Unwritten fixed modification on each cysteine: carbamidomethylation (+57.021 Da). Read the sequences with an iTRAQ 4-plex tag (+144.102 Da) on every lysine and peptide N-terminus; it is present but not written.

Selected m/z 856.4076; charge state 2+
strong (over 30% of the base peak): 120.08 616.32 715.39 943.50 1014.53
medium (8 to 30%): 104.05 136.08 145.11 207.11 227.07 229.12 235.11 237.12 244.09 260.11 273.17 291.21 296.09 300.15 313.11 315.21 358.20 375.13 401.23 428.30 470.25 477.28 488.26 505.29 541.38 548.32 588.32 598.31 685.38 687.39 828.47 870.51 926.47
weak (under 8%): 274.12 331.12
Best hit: QQSQVLDAMQDSFA - 0.99
Modified residues: only the fixed ones
Calculated monoisotopic mass: 1710.8005 Da
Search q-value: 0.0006
From protein: Clusterin (Clu, Q06890)
Neutral mass: 1710.801 Da
Order not fixed by the main ion series: M9-S12, F13-A14
What each peak is: 104.05 Imm-M, 120.08 Imm-F, 145.11 tag ion, 207.11 internal SF-CO, 229.12 internal LD, 235.11 internal SF, 237.12 y2, 244.09 internal QD, 260.11 internal MQ, 273.17 b1, 300.15 internal LDA, 313.11 internal QDS-H2O, 331.12 internal QDS, 375.13 internal MQD, 401.23 b2, 470.25 b3-H2O, 488.26 b3, 588.32 a4, 598.31 b4-H2O, 616.32 b4, 687.39 a5, 715.39 b5, 828.47 b6, 926.47 b7-NH3, 943.50 b7, 1014.53 b8

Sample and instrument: The material is from Mus musculus. The sample: material: sperm; itraq mix: Cmtm4 knockout and wild type. Digestion was done with trypsin. Source instrument: Q Exactive.